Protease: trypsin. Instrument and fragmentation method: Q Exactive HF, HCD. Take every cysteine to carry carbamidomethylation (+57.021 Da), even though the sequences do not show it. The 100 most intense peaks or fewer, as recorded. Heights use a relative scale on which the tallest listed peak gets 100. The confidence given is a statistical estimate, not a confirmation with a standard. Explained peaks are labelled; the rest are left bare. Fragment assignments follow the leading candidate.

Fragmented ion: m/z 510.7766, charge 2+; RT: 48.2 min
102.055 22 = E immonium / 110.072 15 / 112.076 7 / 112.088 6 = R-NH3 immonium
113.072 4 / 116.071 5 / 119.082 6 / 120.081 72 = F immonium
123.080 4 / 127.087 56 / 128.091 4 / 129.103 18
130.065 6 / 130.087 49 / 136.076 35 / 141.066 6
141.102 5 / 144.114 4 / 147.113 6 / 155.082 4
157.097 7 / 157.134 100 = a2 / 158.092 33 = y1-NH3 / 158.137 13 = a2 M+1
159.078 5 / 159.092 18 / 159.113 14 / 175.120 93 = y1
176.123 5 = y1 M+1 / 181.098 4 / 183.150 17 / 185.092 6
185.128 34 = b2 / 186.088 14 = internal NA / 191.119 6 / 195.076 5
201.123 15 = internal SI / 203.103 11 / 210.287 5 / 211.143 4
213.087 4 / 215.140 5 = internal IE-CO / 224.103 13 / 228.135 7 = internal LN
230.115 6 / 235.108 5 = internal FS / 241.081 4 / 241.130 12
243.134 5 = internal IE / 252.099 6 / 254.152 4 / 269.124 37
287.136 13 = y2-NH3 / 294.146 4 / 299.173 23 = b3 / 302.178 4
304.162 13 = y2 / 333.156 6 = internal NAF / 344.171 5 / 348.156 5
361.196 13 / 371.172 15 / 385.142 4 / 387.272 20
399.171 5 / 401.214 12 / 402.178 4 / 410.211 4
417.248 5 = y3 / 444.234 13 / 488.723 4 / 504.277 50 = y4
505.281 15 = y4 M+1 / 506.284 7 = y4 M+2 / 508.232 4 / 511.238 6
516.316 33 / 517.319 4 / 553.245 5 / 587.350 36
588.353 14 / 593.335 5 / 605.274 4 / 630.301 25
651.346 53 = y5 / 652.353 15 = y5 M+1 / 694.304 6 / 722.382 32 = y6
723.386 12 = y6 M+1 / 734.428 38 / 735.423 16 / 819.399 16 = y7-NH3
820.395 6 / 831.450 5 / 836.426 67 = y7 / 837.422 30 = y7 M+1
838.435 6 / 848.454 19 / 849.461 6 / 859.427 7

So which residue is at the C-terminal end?
Arginine [R].

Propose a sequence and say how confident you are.
* ALNAFSIER, 99%

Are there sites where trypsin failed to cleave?
It has none.